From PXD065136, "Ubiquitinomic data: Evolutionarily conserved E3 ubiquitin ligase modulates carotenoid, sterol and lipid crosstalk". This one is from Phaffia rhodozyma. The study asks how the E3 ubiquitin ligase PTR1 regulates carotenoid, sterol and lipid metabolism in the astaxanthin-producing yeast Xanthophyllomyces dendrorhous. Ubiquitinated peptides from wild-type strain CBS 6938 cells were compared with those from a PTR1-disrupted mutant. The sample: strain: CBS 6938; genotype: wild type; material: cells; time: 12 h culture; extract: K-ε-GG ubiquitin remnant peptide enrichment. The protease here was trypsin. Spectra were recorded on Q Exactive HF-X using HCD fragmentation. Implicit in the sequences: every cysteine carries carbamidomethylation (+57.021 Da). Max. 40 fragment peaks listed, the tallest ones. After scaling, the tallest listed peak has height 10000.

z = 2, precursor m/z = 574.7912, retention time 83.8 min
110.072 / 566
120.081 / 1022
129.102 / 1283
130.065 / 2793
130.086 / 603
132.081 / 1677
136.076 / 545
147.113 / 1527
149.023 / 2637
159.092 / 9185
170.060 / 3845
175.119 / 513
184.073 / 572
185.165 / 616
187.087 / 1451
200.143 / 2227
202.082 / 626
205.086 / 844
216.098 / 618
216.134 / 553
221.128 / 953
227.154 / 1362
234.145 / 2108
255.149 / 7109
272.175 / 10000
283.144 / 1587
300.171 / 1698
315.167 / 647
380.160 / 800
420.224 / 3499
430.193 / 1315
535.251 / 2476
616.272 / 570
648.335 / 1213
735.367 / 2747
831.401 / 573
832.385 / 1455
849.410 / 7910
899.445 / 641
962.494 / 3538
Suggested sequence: WLNSLDWSK
Estimated probability: 0.99
Other contenders: -
PTMs: none
Formula: C54H77N13O15
Precursor error: +1.4 ppm
Matched intensity: 62%
Backbone bonds with an ion: 8 of 8
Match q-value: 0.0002
From protein: Manganese superoxide dismutase (A0A0F7SM69)
Protein positions: 325-333
Protein's organism: Phaffia rhodozyma
Measured neutral mass: 1147.568 Da
Residues the ladder does not order: none
Ion assignments:
129.102,y1-H2O
130.086,y1-NH3
147.113,y1
159.092,immonium W
184.073,int. NS-H2O
202.082,int. NS
216.134,y2-H2O
234.145,y2
272.175,a2
300.171,b2
315.167,int. LNS
420.224,y3
430.193,int. NSLD
535.251,y4
648.335,y5
735.367,y6
831.401,y7-H2O
832.385,y7-NH3
849.410,y7
962.494,y8